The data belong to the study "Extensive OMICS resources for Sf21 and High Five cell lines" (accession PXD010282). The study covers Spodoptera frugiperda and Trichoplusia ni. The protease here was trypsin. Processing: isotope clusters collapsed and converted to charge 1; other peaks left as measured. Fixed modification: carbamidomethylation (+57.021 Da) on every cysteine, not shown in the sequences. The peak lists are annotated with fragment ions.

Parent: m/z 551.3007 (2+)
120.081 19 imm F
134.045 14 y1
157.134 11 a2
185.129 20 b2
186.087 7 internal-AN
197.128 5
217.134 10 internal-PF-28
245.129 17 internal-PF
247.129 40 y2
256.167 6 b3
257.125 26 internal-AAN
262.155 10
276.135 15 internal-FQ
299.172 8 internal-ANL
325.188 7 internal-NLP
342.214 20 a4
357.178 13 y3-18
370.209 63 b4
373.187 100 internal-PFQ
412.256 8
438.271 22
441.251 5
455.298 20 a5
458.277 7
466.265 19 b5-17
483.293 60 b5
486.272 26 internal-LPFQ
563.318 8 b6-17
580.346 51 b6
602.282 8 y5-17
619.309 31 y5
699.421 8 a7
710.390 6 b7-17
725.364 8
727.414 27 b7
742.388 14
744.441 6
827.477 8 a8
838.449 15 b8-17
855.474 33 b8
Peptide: IAANLPFQID
Assignment confidence: 0.99
Mods: none
Molecular formula: C51H80N12O15
Monoisotopic mass: 1100.5866 Da
Precursor mass error: +0.2 ppm
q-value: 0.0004
Neutral mass: 1100.587 Da
Order not shown by the fragments: I1-A2